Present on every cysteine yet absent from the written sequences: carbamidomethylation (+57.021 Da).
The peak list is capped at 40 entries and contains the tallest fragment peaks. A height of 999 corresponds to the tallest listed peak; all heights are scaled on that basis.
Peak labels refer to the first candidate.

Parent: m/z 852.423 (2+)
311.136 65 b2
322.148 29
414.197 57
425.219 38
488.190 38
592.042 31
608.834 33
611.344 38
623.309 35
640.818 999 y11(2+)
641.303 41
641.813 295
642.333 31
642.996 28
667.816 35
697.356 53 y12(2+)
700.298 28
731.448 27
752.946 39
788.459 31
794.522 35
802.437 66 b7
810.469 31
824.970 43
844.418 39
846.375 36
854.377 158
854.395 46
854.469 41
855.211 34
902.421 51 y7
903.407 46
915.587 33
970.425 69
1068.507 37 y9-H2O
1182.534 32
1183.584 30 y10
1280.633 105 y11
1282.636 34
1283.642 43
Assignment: FYIPPLATHTICDR
Confidence: leaning
Could also be: none
Observed mass: 1702.831 Da

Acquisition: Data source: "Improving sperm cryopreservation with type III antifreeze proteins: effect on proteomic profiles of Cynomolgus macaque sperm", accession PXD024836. Sample conditions: organism: Macaca fascicularis; material: sperm. Protein digestion was performed with trypsin. Measurements were performed with timsTOF Pro as the instrument.